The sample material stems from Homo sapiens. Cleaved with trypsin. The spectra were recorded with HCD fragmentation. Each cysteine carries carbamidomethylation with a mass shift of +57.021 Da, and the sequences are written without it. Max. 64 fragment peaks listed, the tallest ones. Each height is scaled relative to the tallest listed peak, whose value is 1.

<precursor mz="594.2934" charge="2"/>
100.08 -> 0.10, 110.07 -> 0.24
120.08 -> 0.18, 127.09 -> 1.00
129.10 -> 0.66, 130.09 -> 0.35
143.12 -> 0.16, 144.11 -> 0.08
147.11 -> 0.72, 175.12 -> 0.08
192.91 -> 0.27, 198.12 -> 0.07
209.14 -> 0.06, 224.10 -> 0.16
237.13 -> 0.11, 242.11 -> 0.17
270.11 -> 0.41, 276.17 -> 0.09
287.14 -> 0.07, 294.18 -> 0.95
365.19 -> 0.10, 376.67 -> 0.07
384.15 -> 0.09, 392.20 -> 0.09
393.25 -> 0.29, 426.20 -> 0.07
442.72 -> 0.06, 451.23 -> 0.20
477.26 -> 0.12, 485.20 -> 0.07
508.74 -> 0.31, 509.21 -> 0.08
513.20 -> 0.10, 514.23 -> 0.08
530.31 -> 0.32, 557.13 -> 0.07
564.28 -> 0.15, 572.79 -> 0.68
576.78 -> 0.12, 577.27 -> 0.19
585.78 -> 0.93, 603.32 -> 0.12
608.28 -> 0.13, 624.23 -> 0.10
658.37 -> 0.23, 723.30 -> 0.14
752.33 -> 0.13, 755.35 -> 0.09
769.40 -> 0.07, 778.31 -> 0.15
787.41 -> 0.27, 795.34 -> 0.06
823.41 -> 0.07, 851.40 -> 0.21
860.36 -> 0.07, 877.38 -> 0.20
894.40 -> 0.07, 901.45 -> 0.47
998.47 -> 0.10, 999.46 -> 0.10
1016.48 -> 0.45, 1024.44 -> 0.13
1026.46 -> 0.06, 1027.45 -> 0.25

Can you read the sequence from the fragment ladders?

The precursor m/z of 594.2934 at charge 2+ translates to a neutral mass of 1186.572 Da.

With water plus a proton (19.018) as the starting point, the y ladder from the C-terminus reads:
y1 147.11: +128.09 = K
y2 294.18: +147.07 = F
y3 393.25: +99.07 = V
y4 530.31: +137.06 = H
y5 658.37: +128.06 = Q
y6 787.41: +129.04 = E
y7 901.45: +114.04 = N
y8 1016.48: +115.03 = D
From the last y ion up to MH+: 171.10 = K with the terminal +43.01

The b series is read from the N-terminus and starts from a proton (1.007):
b? 287.14: +286.13 = unidentified residues
b? 795.34: +508.20 = unidentified residues
b? 894.40: +99.06 = V
Final b -> MH+ less water: 275.17 = possibly F + K (order not shown)

matched_peptide = [+43.0058]-KDNEQHVFK; calculated_mass = 1186.573 Da.

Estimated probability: 99%
Peak annotations: 110.07: Imm-H | 120.08: Imm-F | 129.10: y1-H2O | 130.09: y1-NH3 | 144.11: a1 | 147.11: y1 | 209.14: int. HV-CO | 237.13: int. HV | 270.11: b2-NH3 | 276.17: y2-H2O | 287.14: b2 | 294.18: y2 | 365.19: int. QHV | 384.15: b3-NH3 | 393.25: y3 | 442.72: y7-NH3²⁺ | 451.23: y7²⁺ | 508.74: y8²⁺ | 509.21: int. NEQH | 513.20: b4-NH3 | 530.31: y4 | 585.78: prec-NH3²⁺ | 658.37: y5 | 769.40: y6-H2O | 778.31: b6-NH3 | 787.41: y6 | 795.34: b6 | 877.38: b7-NH3 | 894.40: b7 | 901.45: y7 | 998.47: y8-H2O | 999.46: y8-NH3 | 1016.48: y8 | 1024.44: b8-NH3